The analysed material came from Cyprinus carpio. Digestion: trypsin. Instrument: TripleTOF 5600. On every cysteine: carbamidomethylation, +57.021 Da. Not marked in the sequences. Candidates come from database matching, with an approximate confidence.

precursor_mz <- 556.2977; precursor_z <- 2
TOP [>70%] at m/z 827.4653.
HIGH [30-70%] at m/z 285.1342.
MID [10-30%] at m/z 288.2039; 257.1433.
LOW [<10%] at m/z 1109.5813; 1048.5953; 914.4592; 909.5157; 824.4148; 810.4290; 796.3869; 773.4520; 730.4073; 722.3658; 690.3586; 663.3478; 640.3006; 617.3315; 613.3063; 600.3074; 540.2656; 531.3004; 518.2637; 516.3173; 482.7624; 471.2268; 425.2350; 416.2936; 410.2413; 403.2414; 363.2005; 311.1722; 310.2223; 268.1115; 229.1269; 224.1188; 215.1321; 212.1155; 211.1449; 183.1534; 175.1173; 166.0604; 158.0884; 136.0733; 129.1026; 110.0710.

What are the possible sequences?
  FHPIVDDLR (confidence 0.99)

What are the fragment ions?
imm H 110.0710; y1 175.1173; internal PI 211.1449; a2 257.1433; b2 285.1342; y2 288.2039; y8²⁺ 482.7624; y4 518.2637; internal PIVDD 540.2656; y5-NH3 600.3074; y5 617.3315; y6 730.4073; y7-NH3 810.4290; y7 827.4653

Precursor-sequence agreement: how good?
Error in ppm: -1.2 (calculated m/z 556.2984).

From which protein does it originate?
Keratin 18a, tandem duplicate 1 (A0A8C1QYZ8), residues 134 to 142 (not unique: other genes encoding it, 4).